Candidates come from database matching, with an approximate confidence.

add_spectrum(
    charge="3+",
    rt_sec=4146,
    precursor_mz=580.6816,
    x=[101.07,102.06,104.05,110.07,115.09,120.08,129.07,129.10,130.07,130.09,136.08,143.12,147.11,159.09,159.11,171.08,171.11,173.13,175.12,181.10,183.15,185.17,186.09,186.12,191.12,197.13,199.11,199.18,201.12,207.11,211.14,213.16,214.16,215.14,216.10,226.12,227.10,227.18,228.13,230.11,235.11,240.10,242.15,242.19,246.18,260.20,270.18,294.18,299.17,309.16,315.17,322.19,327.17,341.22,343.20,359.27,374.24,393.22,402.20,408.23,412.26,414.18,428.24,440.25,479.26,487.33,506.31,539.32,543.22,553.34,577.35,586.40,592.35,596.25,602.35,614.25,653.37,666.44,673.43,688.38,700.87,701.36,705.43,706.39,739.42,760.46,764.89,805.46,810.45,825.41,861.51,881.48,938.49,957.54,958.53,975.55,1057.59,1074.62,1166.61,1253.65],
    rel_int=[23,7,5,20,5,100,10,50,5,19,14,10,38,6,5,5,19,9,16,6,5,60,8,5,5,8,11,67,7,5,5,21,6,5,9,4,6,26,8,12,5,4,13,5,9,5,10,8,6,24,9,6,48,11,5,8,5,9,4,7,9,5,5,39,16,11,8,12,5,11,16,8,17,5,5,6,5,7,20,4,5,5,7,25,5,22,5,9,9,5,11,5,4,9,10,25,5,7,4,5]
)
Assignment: ILPTQLVNTSSVQLVK
Certainty: near certain, 99%
Theoretical neutral mass: 1739.0193 Da
Precursor mass error: +2.1 ppm
Intensity explained: 44%
Bond coverage: 12 of 15
Taxon: Homo sapiens
Measured neutral mass: 1739.023 Da
Order taken from the database: P3-Q5
Explained peaks: imm. Q 101.07, y1-H2O 129.10, y1-NH3 130.09, y1 147.11, a2 199.18, b2 227.18, y2 246.18, int PTQ-H2O 309.16, int VNT 315.17, int PTQ 327.17, int QLV 341.22, int TQL 343.20, y3 359.27, int VNTS 402.20, int LPTQ 440.25, y4 487.33, int PTQLV 539.32, b5 553.34, y5 586.40, int PTQLVN 653.37, y6 673.43, y7 760.46, y15-NH3^2 805.46, y8 861.51, y9-H2O 957.54, y9-NH3 958.53, y9 975.55, y10-NH3 1057.59, y10 1074.62

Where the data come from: Sample: Homo sapiens. Experimental condition: material: liver tissue; method: LC-MS/MS, Q Exactive HF. The data were collected using HCD fragmentation.